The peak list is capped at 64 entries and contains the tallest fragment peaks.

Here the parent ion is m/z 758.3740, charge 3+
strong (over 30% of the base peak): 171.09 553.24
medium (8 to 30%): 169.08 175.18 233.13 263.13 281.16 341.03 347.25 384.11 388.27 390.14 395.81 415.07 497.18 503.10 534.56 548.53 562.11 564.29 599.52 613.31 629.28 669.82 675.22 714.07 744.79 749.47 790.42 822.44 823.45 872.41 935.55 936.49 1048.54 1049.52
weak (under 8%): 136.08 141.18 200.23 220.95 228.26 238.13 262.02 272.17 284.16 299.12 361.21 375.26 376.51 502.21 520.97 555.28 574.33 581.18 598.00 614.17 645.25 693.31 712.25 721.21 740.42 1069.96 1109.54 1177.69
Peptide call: RDSGHPAS(fo)PYEIIFLRDSQG (0.15) or RDS(fo)GHPASPYEIIFLRDSQG (0.10) or (fo)-RDSGHPASPYEIIFLRDSQG (0.10)
Same sequence; the site is what is uncertain.
Measured neutral mass: 2272.100 Da
Interpreted peaks, assuming the first: 171.09 b(3)-H2O++; 553.24 b(5); 613.31 b(11)++; 822.44 y(7); 935.55 y(8); 669.82 b(12)++; 1048.54 y(9); 341.03 b(3)-H2O; 388.27 a(4) or y(4)-H2O; 562.11 y(5); 675.22 y(6); 823.45 y(7) iso1; 1049.52 y(9) iso1; 361.21 b(7)++; 272.17 b(2); 136.08 imm(Y); 721.21 b(7); 693.31 a(7); 1177.69 y(10)

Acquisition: Species of origin: Sus scrofa domesticus. Extracellular vesicles isolated by differential ultracentrifugation and 0.22 µm filtration; lysed in 8 M urea, trypsin digested; nano-LC C18 75 min gradient on UltiMate 3000 coupled to Orbitrap Fusion Lumos, positive mode, data-dependent acquisition. Conditions of this sample: strain: Duroc; material: seminal plasma extracellular vesicles; method: nano-LC C18, Orbitrap Fusion Lumos, positive mode, data-dependent acquisition. Proteolysis: trypsin. Ions fragmented via HCD. The fragment scans are low resolution (about ±0.5 m/z).